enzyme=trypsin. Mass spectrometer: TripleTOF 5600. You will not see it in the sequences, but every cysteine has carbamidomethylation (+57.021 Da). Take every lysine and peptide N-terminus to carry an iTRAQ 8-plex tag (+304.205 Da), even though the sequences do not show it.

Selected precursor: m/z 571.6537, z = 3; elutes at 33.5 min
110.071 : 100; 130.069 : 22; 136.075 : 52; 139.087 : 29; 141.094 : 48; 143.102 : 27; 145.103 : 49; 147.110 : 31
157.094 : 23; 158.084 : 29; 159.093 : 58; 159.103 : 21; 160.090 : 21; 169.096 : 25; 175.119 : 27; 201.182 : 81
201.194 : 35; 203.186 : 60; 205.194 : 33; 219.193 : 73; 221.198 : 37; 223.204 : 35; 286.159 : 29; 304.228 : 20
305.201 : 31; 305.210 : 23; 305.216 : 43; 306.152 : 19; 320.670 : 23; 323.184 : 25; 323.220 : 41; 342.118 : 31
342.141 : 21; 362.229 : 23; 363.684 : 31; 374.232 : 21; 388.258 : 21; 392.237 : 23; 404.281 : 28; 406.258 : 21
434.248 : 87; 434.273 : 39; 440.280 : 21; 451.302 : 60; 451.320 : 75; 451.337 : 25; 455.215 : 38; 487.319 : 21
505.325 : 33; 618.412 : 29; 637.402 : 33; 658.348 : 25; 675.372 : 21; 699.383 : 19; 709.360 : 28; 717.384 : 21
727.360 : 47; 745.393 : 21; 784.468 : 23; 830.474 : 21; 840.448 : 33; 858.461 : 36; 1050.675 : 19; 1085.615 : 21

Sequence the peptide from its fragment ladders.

The precursor's neutral mass is 1711.939 Da, given m/z 571.6537 and charge 3+.

y series, C-terminal end first, starting from the mass of water plus a proton (19.018):
y1 451.320: +432.302 = K(+304.21)
y2 637.402: +186.082 = W
y3 784.468: +147.066 = F
Between the last y ion and the whole peptide (MH+): 928.48 = a gap, left open

The b series goes from the N-terminus, and its starting value is a proton (1.007):
b1 434.248: +433.241 = E with the terminal +304.21
b3 658.348: +224.100 = maybe H + S; order not shown
b4 745.393: +87.045 = S
b5 858.461: +113.068 = L/I

Given the precursor mass, the b ion at 858.461 and the y ion at 784.468 break bonds that are 71.02 apart: A

Partial sequence: E[gap 224.100]SLAFWK. Mass does not tell L from I, so L stands for either.

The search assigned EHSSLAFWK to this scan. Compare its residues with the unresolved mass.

224.100: HS, 224.091 by calculation
Peptide mass: 1711.951 Da (calculated).

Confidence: almost certain
Annotated peaks:
y1: 451.320
y2: 637.402
y3: 784.468
b1: 434.248
b2^2: 286.159
b3: 658.348
b4: 745.393
b5: 858.461
b3-H2O^2: 320.670
b4-H2O: 727.360
b5-H2O: 840.448
a1: 406.258
a4: 717.384
a5: 830.474
imm(H): 110.071
imm(W): 159.093